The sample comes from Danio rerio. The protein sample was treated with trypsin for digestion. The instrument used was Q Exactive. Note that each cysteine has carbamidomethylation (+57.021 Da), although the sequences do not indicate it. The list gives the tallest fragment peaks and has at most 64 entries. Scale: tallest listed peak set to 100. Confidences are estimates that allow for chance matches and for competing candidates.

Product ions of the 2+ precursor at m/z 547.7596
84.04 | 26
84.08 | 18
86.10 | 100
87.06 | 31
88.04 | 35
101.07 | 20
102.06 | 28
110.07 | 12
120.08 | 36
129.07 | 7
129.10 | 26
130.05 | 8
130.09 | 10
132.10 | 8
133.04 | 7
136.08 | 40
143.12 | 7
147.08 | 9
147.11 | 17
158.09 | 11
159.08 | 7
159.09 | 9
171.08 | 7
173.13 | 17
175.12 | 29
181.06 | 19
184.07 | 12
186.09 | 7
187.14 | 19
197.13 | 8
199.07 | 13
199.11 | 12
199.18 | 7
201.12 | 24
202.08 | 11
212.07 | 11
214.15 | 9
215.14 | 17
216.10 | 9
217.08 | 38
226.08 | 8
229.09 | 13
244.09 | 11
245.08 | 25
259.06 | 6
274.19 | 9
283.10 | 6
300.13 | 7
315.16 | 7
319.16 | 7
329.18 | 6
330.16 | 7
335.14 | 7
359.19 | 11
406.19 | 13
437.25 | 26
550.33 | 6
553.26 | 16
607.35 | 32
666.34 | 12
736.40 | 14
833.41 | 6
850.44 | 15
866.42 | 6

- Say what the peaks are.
  84.04 Imm-E-H2O | 84.08 Imm-K-NH3 | 86.10 Imm-L/I | 87.06 a1 | 88.04 Imm-D | 102.06 Imm-E | 120.08 Imm-F | 129.10 y1-H2O | 130.09 y1-NH3 | 147.11 y1 | 212.07 b2-NH3 | 229.09 b2 | 283.10 b3-NH3 | 300.13 b3 | 319.16 y3 | 406.19 y4 | 553.26 y5 | 666.34 y6 | 866.42 y8

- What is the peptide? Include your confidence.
  NNAEIFSGDK (99%)